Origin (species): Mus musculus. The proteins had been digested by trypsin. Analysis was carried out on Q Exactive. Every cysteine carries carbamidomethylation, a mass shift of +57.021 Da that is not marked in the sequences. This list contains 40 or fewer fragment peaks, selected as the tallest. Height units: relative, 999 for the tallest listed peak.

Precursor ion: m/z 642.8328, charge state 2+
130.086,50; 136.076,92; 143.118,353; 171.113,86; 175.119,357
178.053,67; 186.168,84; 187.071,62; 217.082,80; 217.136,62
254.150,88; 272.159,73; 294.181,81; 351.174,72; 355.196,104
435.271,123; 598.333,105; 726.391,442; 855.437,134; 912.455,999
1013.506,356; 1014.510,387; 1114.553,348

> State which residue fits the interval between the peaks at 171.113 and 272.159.
The residue matching the gap of 101.046 is threonine (T), residue mass 101.048.

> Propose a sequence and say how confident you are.
1. GLTTGEQYIFR: 0.99

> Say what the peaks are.
912.455 is y7; 726.391 is y5; 1014.510 is y8 M+1; 175.119 is y1; 1013.506 is y8; 143.118 is a2; 1114.553 is y9; 855.437 is y6; 435.271 is y3; 598.333 is y4; 355.196 is b4-H2O; 136.076 is Y immonium; 254.150 is b3-H2O; 171.113 is b2; 272.159 is b3; 187.071 is int(GE)

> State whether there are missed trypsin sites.
No missed sites.

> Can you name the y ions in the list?
y1, y3, y4, y5, y6, y7, y8 and y9.